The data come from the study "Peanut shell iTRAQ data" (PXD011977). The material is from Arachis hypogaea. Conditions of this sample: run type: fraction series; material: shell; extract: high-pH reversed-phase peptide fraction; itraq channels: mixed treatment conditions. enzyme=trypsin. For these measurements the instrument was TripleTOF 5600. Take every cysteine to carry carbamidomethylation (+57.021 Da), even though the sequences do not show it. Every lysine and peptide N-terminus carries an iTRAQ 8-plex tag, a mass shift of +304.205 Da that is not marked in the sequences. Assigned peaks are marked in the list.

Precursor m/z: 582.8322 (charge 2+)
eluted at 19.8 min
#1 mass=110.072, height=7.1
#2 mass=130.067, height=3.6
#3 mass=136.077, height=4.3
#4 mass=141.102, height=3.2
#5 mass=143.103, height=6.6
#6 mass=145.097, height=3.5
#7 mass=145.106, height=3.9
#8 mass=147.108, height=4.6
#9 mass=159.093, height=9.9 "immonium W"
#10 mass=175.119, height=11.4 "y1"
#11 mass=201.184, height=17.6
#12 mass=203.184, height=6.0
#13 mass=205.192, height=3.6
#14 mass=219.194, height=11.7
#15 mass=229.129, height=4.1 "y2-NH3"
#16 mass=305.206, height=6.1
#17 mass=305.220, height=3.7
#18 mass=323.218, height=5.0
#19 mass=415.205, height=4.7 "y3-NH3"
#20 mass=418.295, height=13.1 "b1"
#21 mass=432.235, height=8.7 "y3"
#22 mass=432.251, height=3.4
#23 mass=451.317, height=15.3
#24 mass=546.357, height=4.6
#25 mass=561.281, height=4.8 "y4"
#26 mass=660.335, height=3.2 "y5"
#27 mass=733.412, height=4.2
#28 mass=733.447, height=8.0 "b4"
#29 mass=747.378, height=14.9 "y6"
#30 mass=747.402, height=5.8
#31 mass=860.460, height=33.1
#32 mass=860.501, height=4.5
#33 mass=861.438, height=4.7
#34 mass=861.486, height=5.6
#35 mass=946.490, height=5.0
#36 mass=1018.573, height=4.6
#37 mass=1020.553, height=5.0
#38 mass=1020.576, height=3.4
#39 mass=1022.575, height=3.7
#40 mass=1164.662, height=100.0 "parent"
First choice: LSVEWAR - confident
Chemical formula: C46[13C]7H85N14[15N]O14
Calculated mass: 1163.6606 Da
Intensity explained: 49%
Bonds covered: 5 of 6
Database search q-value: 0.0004
Residues whose order the peaks leave open: W5-A6